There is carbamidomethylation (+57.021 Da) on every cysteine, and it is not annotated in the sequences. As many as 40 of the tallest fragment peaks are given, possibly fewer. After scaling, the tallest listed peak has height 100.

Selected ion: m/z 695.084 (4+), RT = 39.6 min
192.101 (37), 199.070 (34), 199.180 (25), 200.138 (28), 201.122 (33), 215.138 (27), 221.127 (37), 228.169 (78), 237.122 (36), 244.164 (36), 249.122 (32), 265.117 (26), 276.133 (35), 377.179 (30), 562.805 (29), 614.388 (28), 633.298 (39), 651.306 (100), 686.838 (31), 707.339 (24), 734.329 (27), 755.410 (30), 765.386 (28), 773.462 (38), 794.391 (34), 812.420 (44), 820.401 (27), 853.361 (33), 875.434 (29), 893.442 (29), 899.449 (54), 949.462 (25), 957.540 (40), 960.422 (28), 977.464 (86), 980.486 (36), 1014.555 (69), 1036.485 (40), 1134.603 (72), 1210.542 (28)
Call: VSGPSHAGLSIEFECTKPDTFNQQK (toss-up, 60%); alternatively none of these (toss-up, 40%)
Measured neutral mass: 2776.307 Da
Ion assignments:
633.298	b18+++
765.386	y6+
875.434	b10-H2O+
893.442	b10+
949.462	b18++
977.464	y8+

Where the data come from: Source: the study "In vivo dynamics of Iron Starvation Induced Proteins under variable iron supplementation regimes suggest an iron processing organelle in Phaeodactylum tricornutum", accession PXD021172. Taxonomy: Phaeodactylum tricornutum. Sample conditions: material: cells. Cleavage enzyme: trypsin. The mass spectrometer used for acquisition was Q Exactive Plus.